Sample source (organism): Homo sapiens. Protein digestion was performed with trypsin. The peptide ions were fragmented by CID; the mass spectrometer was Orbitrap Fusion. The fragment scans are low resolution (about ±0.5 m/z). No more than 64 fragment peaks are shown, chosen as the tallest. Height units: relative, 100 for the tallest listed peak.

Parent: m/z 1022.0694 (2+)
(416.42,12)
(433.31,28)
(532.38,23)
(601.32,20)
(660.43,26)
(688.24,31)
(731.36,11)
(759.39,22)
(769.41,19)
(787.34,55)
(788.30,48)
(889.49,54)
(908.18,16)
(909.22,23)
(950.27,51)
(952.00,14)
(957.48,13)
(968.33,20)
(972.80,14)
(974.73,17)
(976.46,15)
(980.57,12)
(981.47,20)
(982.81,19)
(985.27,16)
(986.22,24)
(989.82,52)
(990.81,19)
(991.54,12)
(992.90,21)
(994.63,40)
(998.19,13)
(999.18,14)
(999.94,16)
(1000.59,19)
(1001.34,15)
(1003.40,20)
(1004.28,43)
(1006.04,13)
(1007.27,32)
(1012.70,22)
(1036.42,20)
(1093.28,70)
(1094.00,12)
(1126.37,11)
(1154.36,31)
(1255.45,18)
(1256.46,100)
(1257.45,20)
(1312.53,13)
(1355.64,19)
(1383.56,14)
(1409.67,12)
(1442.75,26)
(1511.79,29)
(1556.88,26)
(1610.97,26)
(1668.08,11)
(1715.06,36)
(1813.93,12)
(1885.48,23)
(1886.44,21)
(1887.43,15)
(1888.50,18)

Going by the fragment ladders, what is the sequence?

Precursor at m/z 1022.0694 and 2+, hence neutral mass 2042.124 Da.

Start at 19.018 (water plus a proton) and follow the y series from the C-terminus:
y2 433.31: +414.29 = a gap that could be G + K(+229.16)
y3 532.38: +99.07 = V
y4 660.43: +128.05 = Q
y5 731.36: +70.93 = A
y7 889.49: +158.13 = a gap that could be A + S, or G + T
y8 1036.42: +146.93 = F
y9 1093.28: +56.86 = G
y10 1256.46: +163.18 = Y
y11 1355.64: +99.18 = V
y12 1442.75: +87.11 = S
y13 1556.88: +114.13 = N
y15 1715.06: +158.18 = a gap that could be A + S, or G + T
Final y -> MH+: 328.07 = V with the terminal +229.16

For the b series, read from the N-terminus and start from a proton (1.007):
b? 416.42: +415.41 = a gap that could be W, or A + D, or E + G, or S + V, after taking off the terminal +229.16
b? 601.32: +184.90 = a gap that could be A + N, or G + Q
b? 688.24: +86.92 = S
b? 787.34: +99.10 = V
b? 950.27: +162.93 = Y
b? 1007.27: +57.00 = G
b? 1154.36: +147.09 = F
b? 1255.45: +101.09 = T
b? 1312.53: +57.08 = G
b? 1383.56: +71.03 = A
b? 1511.79: +128.23 = Q
The whole peptide (MH+ - H2O) lies 513.33 above the last b ion, matching a gap that could be K(+229.16) + R

Given the precursor mass, the b ion at 416.42 and the y ion at 1715.06 break bonds that are 87.34 apart: S
Given the precursor mass, the b ion at 416.42 and the y ion at 1556.88 break bonds that are 70.84 apart: A

Reading, N- to C-terminus: (+229.16)-VSANSVYGFTGAQV<414.29> (unresolved stretches are given as masses).

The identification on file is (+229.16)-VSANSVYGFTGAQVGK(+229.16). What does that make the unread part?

414.29 Da is GK(+229.16), whose residues add up to 414.279.
Whole peptide: calculated 2042.120 Da, measured 2042.124.

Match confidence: 99%
Explained peaks:
m/z 1256.46: y10
m/z 1093.28: y9
m/z 787.34: b6
m/z 889.49: y7
m/z 950.27: b7
m/z 1715.06: y15
m/z 1007.27: b8
m/z 688.24: b5
m/z 1154.36: b9
m/z 1511.79: b13
m/z 433.31: y2
m/z 1442.75: y12
m/z 1556.88: y13
m/z 660.43: y4
m/z 532.38: y3
m/z 759.39: a6
m/z 1036.42: y8
m/z 1257.45: y10 13C
m/z 601.32: b4
m/z 1355.64: y11
m/z 769.41: b6-H2O
m/z 1255.45: b10
m/z 1383.56: b12
m/z 1312.53: b11
m/z 416.42: b2
m/z 731.36: y5